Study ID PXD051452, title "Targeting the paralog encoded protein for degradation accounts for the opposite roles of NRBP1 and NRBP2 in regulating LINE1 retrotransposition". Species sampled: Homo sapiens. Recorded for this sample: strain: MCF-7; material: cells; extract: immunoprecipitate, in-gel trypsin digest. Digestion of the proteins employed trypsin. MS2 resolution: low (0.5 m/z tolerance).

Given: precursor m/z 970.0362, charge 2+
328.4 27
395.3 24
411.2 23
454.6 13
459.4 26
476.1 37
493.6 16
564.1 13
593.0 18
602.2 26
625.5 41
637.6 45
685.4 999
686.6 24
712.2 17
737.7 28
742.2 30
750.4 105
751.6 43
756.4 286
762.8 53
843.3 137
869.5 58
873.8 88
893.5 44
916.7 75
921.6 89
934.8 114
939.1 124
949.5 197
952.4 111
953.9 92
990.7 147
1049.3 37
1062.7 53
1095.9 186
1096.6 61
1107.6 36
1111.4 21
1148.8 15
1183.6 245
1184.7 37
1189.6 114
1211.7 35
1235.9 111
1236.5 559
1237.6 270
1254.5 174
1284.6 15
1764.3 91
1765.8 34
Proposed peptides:
1. (+26)-VVLAEVIQAFSAPENAVR, tentative
Precursor neutral mass: 1938.058 Da
Labelled peaks:
328.4 27 y3-17
395.3 24 ?
411.2 23 ?
454.6 13 ?
459.4 26 y4
476.1 37 ?
493.6 16 ?
564.1 13 ?
593.0 18 ?
602.2 26 ?
625.5 41 ?
637.6 45 b6
685.4 999 y6
686.6 24 y6+i
712.2 17 ?
737.7 28 ?
742.2 30 ?
750.4 105 b7
751.6 43 b7+i
756.4 286 y7
762.8 53 ?
843.3 137 y8
869.5 58 ?
873.8 88 ?
893.5 44 ?
916.7 75 ?
921.6 89 a9
934.8 114 ?
939.1 124 ?
949.5 197 b9
952.4 111 ?
953.9 92 ?
990.7 147 y9
1049.3 37 ?
1062.7 53 ?
1095.9 186 ?
1096.6 61 b10
1107.6 36 ?
1111.4 21 ?
1148.8 15 ?
1183.6 245 b11
1184.7 37 b11+i
1189.6 114 y11
1211.7 35 ?
1235.9 111 ?
1236.5 559 b12-18
1237.6 270 b12-18+i
1254.5 174 b12
1284.6 15 y12-18
1764.3 91 ?
1765.8 34 ?